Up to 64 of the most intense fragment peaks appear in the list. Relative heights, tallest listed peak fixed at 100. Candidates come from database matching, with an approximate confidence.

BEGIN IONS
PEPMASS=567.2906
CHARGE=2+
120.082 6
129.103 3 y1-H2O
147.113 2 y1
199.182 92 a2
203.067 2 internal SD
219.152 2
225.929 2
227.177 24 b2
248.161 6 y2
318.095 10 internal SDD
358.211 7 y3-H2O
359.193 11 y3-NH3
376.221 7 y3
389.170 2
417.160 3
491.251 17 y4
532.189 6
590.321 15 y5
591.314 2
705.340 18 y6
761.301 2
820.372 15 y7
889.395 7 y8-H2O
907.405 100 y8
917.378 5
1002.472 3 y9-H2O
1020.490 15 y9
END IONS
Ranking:
1. LLSDDVDQTK, very strong
Modifications: none
Formula: C47H80N12O20
Error: +4.8 ppm
Matched intensity: 92%
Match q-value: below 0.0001
Neutral mass: 1132.567 Da

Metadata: The sample material stems from Arabidopsis thaliana. Experimental condition: strain: Col-0; genotype: wild type; material: seedlings (cotyledons); treatment: lincomycin; time: 6 days after sowing; extract: soluble protein fraction. Protein cleavage by trypsin. Mass spectrometer: Q Exactive.